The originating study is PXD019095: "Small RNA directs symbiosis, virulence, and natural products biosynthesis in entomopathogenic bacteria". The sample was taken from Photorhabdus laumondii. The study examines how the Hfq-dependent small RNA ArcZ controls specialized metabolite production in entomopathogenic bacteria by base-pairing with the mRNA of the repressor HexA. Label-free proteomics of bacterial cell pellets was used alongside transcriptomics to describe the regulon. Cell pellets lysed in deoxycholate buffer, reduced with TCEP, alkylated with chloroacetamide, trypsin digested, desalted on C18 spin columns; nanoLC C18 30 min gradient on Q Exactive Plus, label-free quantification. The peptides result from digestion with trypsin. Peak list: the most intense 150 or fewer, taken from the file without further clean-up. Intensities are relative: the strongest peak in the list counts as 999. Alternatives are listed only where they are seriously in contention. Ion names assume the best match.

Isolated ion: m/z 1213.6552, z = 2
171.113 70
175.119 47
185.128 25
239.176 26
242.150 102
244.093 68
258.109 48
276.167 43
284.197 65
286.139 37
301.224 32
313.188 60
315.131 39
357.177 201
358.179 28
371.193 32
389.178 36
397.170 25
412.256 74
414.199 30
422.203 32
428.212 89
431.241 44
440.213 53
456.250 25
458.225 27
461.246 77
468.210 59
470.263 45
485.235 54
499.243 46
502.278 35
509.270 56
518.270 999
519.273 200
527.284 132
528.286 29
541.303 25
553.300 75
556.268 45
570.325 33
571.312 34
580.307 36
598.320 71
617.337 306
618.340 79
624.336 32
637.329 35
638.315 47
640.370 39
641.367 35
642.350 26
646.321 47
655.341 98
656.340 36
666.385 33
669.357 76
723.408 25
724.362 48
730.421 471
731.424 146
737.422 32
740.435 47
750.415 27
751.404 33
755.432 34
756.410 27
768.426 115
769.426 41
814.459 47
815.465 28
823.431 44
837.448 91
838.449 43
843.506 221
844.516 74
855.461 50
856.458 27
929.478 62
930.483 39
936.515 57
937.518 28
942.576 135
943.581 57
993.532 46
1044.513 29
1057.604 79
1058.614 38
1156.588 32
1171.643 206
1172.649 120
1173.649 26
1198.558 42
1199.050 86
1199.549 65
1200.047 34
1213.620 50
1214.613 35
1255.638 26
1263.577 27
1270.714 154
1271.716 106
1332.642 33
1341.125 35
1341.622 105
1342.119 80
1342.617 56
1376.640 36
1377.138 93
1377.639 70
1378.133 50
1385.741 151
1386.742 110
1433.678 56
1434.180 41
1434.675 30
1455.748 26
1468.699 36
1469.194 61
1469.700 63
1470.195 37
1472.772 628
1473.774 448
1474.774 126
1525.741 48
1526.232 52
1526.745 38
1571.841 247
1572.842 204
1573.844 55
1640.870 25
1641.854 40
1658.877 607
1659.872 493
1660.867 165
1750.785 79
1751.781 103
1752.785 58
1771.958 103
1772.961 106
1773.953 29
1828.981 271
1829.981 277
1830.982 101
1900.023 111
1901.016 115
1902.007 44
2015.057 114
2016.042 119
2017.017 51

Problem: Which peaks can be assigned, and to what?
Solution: y1 (175.119); y2 (276.167); y4 (461.246); y5 (518.270); y6 (617.337); y7 (730.421); y8 (843.506); y9 (942.576); y10 (1057.604); y11 (1171.643); y12 (1270.714); y13 (1385.741); y14 (1472.772); y15 (1571.841); y16 (1658.877); y17 (1771.958); y18 (1828.981); y19 (1900.023); y20 (2015.057); b2 (171.113); b3 (284.197); b4 (412.256); b5 (527.284); b6 (598.320); b7 (655.341); b8 (768.426); b9 (855.461); b12 (1156.588); y14-NH3 (1455.748); y16-H2O (1640.870); y16-NH3 (1641.854); b5-H2O (509.270); b6-H2O (580.307); b7-H2O (637.329); b7-NH3 (638.315); b8-H2O (750.415); b8-NH3 (751.404); b9-H2O (837.448); b10-H2O (936.515); a6 (570.325); a8 (740.435); internal-AL (185.128); internal-LQ (242.150); internal-QD (244.093); internal-ALQ (313.188); internal-QDA (315.131); internal-LQD (357.177); internal-ALQD (428.212); internal-LQD+i (358.179); y5+i (519.273); b5+i (528.286); y6+i (618.340); b7+i (656.340); y7+i (731.424); b8+i (769.426); b9-H2O+i (838.449); y8+i (844.516); b9+i (856.458); b10-H2O+i (937.518); y9+i (943.581); y10+i (1058.614); y11+i (1172.649); y11+2i (1173.649); y12+i (1271.716); y13+i (1386.742); y14+i (1473.774); y14+2i (1474.774); y15+i (1572.842); y15+2i (1573.844); y16+i (1659.872); y16+2i (1660.867); y17+i (1772.961); y17+2i (1773.953); y18+i (1829.981); y18+2i (1830.982); y19+i (1901.016); y19+2i (1902.007); y20+i (2016.042); y20+2i (2017.017)

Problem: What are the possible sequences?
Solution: VALQDAGLSVSDVNDVILVGGQTR (99%)